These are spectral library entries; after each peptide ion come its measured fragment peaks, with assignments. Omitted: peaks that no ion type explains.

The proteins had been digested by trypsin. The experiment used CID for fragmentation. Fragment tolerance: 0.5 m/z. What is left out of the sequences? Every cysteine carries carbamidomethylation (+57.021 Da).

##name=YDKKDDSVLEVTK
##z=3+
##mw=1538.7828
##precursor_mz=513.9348
M/Z       I         ion
=============================
278.99    25        b2+
325.62    16        b5++
347.21    19        y3+
383.21    75        b6++
426.68    13        b7++
467.38    33        b8-H2O++
476.34    72        y4+ or b8++
508.17    100       parent-H2O+++
532.96    16        b9++
589.23    81        y5+
631.50    70        y11++
775.37    27        y7+
776.43    13        y7+ isotope
END
Certainty: very strong

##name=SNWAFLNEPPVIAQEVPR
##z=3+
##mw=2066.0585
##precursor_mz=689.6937
M/Z       I         ion
=============================
272.14    24        y2+
371.18    21        y3+
500.20    19        y4+
553.44    100       y10++
628.29    36        y5+
629.22    15        y5+ isotope
674.99    44        y12++
699.22    17        y6+
719.29    14        b6+
720.36    17        b13++
731.59    36        y13++
804.95    19        y14++
812.35    17        y7+
849.02    29        b15++
898.46    26        b16++
962.36    42        b8+
963.32    21        b8+ isotope
END
Certainty: very strong

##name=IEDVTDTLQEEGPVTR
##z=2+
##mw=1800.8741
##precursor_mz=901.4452
M/Z       I         ion
=============================
472.20    43        y4+
529.28    100       y5+
530.26    35        y5+ isotope
541.17    27        b5-NH3+
641.25    25        y6-NH3+
658.28    56        y6+
673.17    23        b6+
774.24    36        b7+
787.28    66        y7+
788.29    29        y7+ isotope
887.35    40        b8+
915.37    55        y8+
916.36    28        y8+ isotope
1015.39   27        b9+
1273.51   27        b11+
END
Certainty: very strong

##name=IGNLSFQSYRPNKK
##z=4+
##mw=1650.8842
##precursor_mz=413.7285
M/Z       I         ion
=============================
380.71    15        b7++
398.11    30        b4+
446.87    100       y7++
485.23    16        b5+
486.23    22        y4+
510.68    57        y8++
END
Certainty: very strong